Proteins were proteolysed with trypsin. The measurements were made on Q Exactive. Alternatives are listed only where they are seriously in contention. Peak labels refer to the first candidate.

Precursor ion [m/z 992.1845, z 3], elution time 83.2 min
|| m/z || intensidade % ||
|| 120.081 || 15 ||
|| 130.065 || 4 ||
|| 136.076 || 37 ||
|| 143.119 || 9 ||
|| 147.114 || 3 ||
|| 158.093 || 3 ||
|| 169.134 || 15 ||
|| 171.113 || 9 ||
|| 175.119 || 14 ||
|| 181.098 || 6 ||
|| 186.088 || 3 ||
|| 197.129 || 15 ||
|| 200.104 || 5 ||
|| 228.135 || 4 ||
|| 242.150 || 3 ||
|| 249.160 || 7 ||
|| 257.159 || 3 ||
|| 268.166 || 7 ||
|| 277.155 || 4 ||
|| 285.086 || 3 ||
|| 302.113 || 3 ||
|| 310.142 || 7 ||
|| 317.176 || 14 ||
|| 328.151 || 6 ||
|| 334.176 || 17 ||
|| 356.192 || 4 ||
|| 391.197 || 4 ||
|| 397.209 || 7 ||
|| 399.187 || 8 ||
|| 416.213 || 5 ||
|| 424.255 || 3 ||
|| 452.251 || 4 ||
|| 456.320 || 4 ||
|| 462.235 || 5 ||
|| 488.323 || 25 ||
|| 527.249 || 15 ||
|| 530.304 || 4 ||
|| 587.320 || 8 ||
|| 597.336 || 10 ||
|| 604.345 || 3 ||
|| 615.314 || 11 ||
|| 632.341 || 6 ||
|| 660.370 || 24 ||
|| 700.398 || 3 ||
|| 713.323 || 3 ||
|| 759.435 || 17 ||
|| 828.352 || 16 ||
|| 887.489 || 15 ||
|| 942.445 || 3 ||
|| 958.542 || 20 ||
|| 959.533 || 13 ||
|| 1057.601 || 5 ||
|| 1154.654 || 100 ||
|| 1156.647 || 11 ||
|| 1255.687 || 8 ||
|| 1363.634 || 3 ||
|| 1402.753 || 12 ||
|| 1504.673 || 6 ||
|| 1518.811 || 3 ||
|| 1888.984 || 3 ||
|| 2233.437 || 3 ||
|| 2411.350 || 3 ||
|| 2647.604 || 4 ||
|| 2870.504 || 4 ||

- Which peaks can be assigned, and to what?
  120.081 [imm. F]; 136.076 [imm. Y]; 143.119 [a2]; 158.093 [y1-NH3]; 169.134 [PV-CO internal]; 171.113 [b2]; 175.119 [y1]; 186.088 [NA internal]; 197.129 [PV internal]; 200.104 [AQ internal]; 228.135 [LN internal]; 249.160 [IY-CO internal]; 257.159 [y2-NH3]; 268.166 [PVA internal]; 277.155 [IY internal]; 302.113 [WD internal]; 310.142 [PTE-H2O internal]; 328.151 [PTE internal]; 334.176 [b3]; 356.192 [AQVG internal]; 391.197 [YLN internal]; 399.187 [PTEA internal]; 462.235 [YLNA internal]; 488.323 [y4]; 527.249 [PTEAQ internal]; 604.345 [a6]; 615.314 [b6-NH3]; 632.341 [b6]; 660.370 [y6]; 713.323 [PTEAQW internal]; 759.435 [y7]; 887.489 [y8]; 958.542 [y9]; 1057.601 [y10]; 1154.654 [y11]; 1255.687 [y12]; 1402.753 [y13]

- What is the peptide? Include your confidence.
  GIYLNALPTEAQWDFTPVAQVGDTLVR (0.99)

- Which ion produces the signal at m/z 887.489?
  For m/z 887.489, the assignment is y8: the last 8 residues (QVGDTLVR), charge 1+.

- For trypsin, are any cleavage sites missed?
  None present.